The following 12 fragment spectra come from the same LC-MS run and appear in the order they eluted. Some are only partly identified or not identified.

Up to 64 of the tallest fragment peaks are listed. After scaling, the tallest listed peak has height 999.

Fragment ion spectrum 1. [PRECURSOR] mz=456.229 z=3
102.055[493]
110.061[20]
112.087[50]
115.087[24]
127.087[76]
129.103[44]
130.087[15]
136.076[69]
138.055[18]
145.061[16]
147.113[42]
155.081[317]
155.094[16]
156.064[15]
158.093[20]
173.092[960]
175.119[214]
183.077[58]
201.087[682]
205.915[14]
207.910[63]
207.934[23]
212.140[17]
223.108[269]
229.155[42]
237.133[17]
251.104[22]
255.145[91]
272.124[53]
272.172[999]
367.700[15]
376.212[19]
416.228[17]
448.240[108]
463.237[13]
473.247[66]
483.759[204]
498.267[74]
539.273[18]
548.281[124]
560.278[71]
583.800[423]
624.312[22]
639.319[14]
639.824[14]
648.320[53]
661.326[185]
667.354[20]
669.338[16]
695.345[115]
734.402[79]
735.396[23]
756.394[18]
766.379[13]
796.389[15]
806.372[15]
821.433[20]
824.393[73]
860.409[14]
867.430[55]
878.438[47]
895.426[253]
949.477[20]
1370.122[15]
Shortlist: no reliable match

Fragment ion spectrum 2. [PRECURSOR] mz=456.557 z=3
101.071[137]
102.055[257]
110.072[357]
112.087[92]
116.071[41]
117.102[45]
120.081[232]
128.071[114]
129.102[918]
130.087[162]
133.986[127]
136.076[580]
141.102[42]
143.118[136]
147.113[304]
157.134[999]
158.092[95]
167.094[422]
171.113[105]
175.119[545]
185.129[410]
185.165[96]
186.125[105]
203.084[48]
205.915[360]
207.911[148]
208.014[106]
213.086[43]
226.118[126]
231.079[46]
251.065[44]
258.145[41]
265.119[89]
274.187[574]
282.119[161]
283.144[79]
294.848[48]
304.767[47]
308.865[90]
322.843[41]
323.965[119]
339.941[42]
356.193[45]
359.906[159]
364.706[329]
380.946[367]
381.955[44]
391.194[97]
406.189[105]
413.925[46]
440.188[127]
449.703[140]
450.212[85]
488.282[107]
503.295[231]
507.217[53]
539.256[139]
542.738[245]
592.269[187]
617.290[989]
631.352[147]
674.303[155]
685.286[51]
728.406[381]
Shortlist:
- ALVADSH(cam)PESER (70%)
- something else (30%)
Ions assigned:
y1	175.119
y3	391.194
y5	617.290
y6^2	406.189
y7^2	449.703
y8^2	507.217
y9^2	542.738
y10^2	592.269
b2	185.129
y1-NH3	158.092
a2	157.134
immonium E	102.055
immonium H	110.072
immonium R-NH3	112.087

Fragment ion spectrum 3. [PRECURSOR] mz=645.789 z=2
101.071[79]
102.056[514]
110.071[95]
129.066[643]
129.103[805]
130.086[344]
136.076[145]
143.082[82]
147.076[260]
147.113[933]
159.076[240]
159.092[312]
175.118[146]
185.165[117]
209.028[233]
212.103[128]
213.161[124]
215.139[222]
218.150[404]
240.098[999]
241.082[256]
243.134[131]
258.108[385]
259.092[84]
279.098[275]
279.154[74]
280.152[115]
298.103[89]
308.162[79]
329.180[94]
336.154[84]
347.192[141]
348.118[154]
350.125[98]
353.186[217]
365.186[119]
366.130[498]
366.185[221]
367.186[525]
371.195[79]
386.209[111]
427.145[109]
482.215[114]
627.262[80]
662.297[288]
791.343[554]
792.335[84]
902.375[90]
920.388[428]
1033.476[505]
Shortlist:
- EQLEEE(cam)EEAK (35%)
- EQLEEEE(cam)EAK (35%)
- something else (30%)
Ions assigned (first sequence):
y1	147.113
y2	218.150
y3	347.192
y5	662.297
y6	791.343
y7	920.388
y8	1033.476
b2	258.108
b3	371.195
y1-H2O	129.103
y1-NH3	130.086
y3-H2O	329.180
y7-H2O	902.375
b2-H2O	240.098
b2-NH3	241.082
b3-H2O	353.186
a1	102.056
LE-CO internal	215.139
LE internal	243.134
EE internal	259.092
immonium Q	101.071

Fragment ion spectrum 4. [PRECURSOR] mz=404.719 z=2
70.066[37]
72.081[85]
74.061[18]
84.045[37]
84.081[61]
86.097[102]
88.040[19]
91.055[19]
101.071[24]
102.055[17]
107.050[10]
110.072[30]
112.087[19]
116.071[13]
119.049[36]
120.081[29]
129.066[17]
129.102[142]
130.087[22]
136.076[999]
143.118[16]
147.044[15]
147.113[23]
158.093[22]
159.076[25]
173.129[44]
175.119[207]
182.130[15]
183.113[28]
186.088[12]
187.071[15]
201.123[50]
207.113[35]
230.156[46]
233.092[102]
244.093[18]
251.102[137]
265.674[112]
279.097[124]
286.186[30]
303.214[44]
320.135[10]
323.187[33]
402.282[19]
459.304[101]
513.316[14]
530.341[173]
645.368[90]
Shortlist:
- YDAGVKR (99%)
Modifications: none; Matched intensity: 74%; Termini: one end was not made by the enzyme
Ions assigned:
y1	175.119
y2	303.214
y3	402.282
y4	459.304
y4^2	230.156
y5	530.341
y5^2	265.674
y6	645.368
y6^2	323.187
b2	279.097
y1-NH3	158.093
y2-NH3	286.186
y5-NH3	513.316
a2	251.102
AG-CO internal	101.071
AG internal	129.066
DA-CO internal	159.076
DA internal	187.071
DAG internal	244.093
immonium V	72.081
immonium K-NH3	84.081
immonium D	88.040
immonium R-NH3	112.087
immonium Y	136.076

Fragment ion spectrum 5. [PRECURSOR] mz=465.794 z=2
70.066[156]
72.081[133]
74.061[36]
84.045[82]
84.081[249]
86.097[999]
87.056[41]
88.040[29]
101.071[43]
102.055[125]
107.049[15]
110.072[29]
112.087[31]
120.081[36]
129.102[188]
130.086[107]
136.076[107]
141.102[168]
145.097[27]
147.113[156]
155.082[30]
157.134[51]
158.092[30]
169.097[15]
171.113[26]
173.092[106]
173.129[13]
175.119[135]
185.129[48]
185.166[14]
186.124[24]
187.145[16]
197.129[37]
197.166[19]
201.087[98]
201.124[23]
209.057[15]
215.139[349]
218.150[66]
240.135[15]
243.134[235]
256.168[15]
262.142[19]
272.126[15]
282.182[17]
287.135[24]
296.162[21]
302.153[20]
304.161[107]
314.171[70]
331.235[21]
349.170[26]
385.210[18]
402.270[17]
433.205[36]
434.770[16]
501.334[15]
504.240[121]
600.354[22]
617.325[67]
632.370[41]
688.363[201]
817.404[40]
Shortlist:
- (cam)-KLMVALAK (60%)
- K(cam)LMVALAK (10%)
- something else (30%)
Ions assigned (first sequence):
y1	147.113
y2	218.150
y3	331.235
y4	402.270
y5	501.334
b1	186.124
b5	600.354
y1-H2O	129.102
y1-NH3	130.086
y2-NH3	201.124
b2-NH3	282.182
ALA internal	256.168
MVA internal	302.153
immonium V	72.081
immonium K-NH3	84.081
immonium L/I	86.097

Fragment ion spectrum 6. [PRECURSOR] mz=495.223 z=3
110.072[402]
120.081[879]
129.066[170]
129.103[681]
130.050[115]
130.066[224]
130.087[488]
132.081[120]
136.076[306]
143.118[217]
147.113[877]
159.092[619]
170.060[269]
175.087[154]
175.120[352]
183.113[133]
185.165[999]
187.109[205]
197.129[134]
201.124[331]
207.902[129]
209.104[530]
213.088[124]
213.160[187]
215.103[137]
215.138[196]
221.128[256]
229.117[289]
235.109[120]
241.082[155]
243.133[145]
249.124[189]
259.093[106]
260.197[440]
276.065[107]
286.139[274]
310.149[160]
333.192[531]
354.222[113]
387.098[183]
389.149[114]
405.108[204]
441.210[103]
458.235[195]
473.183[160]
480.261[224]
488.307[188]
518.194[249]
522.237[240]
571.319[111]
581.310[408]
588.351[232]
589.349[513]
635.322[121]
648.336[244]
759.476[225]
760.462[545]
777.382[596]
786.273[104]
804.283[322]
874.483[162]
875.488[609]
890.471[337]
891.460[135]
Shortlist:
- AHTM(diox)TDDVTFWK (85%)
- something else (15%)
Modifications: dioxidation on M4; Matched intensity: 35%; From protein: Clathrin heavy chain 1 (CLTC, Q00610); Position in protein: 101-112
Ions assigned:
y1	147.113
y2	333.192
y3	480.261
y4	581.310
b2	209.104
b3	310.149
b4	473.183
b7	804.283
y1-H2O	129.103
y1-NH3	130.087
b7-H2O	786.273
immonium H	110.072
immonium F	120.081
immonium W	159.092

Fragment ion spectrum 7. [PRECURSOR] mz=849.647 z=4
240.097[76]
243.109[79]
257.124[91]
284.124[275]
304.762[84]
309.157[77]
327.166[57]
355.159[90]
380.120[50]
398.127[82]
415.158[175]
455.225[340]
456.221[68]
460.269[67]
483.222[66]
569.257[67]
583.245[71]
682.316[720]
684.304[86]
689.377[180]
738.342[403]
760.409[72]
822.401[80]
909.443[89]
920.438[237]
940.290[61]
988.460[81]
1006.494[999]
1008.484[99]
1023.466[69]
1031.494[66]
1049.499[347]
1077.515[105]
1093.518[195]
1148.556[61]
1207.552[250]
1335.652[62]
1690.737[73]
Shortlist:
- GGQGDPAVPTQQPADPSTPEQQNSPSGSEQFVR at M+2 (85%)
- something else (15%)
Modifications: none; Matched intensity: 64%; From protein: Zinc finger protein 185 (ZNF185, O15231); Position in protein: 496-528
Ions assigned:
y7	822.401
y8	909.443
y8^2	455.225
y9	1006.494
y10	1093.518
y11	1207.552
y12	1335.652
b3	243.109
b5	415.158
b7	583.245
b8	682.316
b11	1008.484
b5-NH3	398.127
QQ internal	257.124
DPA internal	284.124
PTQ-H2O internal	309.157
PTQ internal	327.166
PEQ internal	355.159
PEQQ internal	483.222
PADPST internal	569.257

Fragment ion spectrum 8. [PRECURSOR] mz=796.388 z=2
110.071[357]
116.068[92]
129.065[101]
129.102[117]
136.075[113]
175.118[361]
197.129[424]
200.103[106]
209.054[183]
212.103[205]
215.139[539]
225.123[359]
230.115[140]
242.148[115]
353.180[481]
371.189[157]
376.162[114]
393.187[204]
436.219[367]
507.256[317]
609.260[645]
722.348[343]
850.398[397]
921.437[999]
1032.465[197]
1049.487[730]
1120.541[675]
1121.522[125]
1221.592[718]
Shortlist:
- ELQTAQAQLSEW(diox)R (90%)
Modifications: dioxidation on W12; Matched intensity: 77%; From protein: Myosin-14 (MYH14, Q7Z406); Position in protein: 1382-1394
Ions assigned:
y1	175.118
y2	393.187
y4	609.260
y5	722.348
y6	850.398
y7	921.437
y8	1049.487
y9	1120.541
y10	1221.592
b3	371.189
y2-NH3	376.162
y8-NH3	1032.465
b2-H2O	225.123
b3-H2O	353.180
a2	215.139
AQ internal	200.103
QT-H2O internal	212.103
QT internal	230.115
LQ internal	242.148

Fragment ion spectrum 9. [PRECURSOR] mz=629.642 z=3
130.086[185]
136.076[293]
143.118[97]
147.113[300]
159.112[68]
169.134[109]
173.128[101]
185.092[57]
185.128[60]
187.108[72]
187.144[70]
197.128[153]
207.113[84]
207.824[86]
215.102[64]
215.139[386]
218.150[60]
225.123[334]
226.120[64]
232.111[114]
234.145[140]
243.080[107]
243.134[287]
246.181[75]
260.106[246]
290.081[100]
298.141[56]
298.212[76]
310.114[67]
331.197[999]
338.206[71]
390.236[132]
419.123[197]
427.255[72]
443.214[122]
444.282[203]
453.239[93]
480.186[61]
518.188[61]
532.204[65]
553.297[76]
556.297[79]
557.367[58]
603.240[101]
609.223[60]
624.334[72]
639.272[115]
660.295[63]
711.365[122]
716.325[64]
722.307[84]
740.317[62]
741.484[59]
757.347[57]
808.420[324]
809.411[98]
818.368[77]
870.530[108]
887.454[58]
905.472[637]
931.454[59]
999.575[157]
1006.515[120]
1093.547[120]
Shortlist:
- (ac)-LSLEGDHSTPPSAYGSVK (90%)
Modifications: acetylation on the N-terminus; Matched intensity: 45%
Ions assigned:
y1	147.113
y2	246.181
y4	390.236
y5	553.297
y6	624.334
y7	711.365
y8	808.420
y9	905.472
y9^2	453.239
y10	1006.515
y11	1093.547
b2	243.134
y1-NH3	130.086
y4-NH3^2	187.108
y9-H2O	887.454
y15-H2O^2	757.347
b2-H2O	225.123
b3-H2O	338.206
a2	215.139
PS internal	185.092
GDH internal	310.114
immonium Y	136.076

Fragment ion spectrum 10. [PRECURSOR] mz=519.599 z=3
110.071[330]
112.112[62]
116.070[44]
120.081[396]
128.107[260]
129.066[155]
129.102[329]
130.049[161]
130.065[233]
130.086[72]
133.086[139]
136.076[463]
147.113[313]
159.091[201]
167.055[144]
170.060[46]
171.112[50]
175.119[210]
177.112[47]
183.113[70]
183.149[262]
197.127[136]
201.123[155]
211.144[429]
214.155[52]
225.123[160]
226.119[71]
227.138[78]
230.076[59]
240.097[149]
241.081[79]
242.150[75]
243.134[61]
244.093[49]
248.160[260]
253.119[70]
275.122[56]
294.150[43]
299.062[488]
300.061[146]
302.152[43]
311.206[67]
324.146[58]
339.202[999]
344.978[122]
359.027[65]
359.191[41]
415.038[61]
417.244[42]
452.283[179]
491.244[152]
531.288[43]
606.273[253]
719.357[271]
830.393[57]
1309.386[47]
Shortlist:
- (+26)-IAQLEEQLDNETK (90%)
Modifications: an acetaldehyde adduct on the N-terminus; Matched intensity: 42%; From protein: Myosin-9 (MYH9, P35579); Position in protein: 1816-1828
Ions assigned:
y1	147.113
y2	248.160
y4	491.244
y5	606.273
y6	719.357
b2	211.144
b3	339.202
b4	452.283
y1-H2O	129.102
y1-NH3	130.086
y2-NH3^2	116.070
y3-H2O	359.191
y7-NH3	830.393
a1	112.112
a2	183.149
a3	311.206

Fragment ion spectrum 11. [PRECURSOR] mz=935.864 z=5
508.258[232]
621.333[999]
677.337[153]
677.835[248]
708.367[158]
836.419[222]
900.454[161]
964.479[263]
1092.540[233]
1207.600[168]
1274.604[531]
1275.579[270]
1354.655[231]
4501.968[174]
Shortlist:
- HQELLSQQQNFILATQSAQAFLDQHGHNLTPEEQQM(ox)LQQK at M+2 (50%)
- HQELLSQQQNFILATQSAQAFLDQHGHN(deam)LTPEEQQM(ox)LQQK at M+1 (5%)
- something else (45%)
Ions assigned (first sequence):
y10	1274.604
b4	508.258
b5	621.333
b6	708.367
b7	836.419
b8	964.479
b9	1092.540
b11^2	677.337
b11^2 isotope	677.835

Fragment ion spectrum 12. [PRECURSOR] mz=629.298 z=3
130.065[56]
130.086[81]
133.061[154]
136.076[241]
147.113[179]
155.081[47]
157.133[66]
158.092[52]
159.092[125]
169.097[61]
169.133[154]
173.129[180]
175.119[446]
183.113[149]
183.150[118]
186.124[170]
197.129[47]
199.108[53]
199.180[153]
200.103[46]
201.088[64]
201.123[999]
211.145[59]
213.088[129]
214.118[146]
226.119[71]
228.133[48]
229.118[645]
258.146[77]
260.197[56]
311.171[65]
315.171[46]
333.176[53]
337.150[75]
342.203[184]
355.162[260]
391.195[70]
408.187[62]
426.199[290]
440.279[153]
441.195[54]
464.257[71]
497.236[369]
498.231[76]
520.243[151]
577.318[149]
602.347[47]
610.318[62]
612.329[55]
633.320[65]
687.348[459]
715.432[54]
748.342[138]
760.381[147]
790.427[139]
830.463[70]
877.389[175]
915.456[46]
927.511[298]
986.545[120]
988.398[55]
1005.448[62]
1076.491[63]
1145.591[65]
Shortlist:
- (+26)-EAQAALAEAQEDLESER (85%)
- something else (15%)
Modifications: an acetaldehyde adduct on the N-terminus; Matched intensity: 25%; From protein: Myosin-14 (MYH14, Q7Z406); Position in protein: 1132-1148
Ions assigned:
y1	175.119
y3	391.195
y5	633.320
y6	748.342
y7	877.389
y8	1005.448
y9	1076.491
b3	355.162
b4	426.199
b5	497.236
b6	610.318
y1-NH3	158.092
b3-H2O	337.150
b4-H2O	408.187
a2	199.108

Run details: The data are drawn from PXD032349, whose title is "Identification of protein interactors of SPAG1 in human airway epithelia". Sample organism: Homo sapiens. Proteolysis: trypsin. For these measurements the instrument was Q Exactive HF and fragmentation was done by HCD.